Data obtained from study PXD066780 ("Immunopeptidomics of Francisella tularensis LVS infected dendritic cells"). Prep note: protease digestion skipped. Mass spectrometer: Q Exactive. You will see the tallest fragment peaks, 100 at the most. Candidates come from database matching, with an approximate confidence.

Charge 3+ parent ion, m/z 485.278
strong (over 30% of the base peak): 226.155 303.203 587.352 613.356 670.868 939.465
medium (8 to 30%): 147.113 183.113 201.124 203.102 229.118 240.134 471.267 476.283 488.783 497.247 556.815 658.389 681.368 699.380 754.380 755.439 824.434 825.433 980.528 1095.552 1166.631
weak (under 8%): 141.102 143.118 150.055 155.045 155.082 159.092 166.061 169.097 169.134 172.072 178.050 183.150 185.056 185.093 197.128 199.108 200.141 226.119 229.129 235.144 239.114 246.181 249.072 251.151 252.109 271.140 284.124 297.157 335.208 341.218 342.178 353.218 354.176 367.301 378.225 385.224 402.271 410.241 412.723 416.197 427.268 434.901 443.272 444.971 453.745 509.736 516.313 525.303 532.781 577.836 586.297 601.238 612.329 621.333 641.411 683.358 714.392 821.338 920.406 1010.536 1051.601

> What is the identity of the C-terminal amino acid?
Lysine (K)

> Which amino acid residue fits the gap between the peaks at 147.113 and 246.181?
The distance between the peaks is 99.068, which fits the residue mass of valine (V), 99.068.

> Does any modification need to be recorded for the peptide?
Nope.

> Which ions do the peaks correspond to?
147.113,y1 +K
246.181,y2 +V
303.203,y3 +G
402.271,y4 +V
516.313,y5 +N
587.352,y6 +A
658.389,y7 +A
755.439,y8 +P
378.225,y8^2
577.836,y12^2
613.356,y13^2 +A
670.868,y14^2 +D
229.118,b2 +LD
699.380,b7
681.368,b7-18
201.124,a2
141.102,PA-28 internal
169.097,PA internal
185.093,SP internal
240.134,PAA internal
271.140,NVG internal
342.178,ANVG internal
354.176,PAAN internal

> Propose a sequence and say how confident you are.
LDAVRGSPAANVGVK
Match confidence: firm, 99%
Other contenders: none close

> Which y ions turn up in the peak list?
y1, y2, y3, y4, y5, y6, y7, y8, y12, y13 and y14.

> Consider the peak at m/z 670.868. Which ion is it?
The peak at m/z 670.868 is assigned to y14^2, which represents the last 14 residues (DAVRGSPAANVGVK), charge 2+.

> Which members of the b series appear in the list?
b2 and b7.

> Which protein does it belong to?
Transthyretin (TTR, O46375, Bos taurus), residues 37 to 51.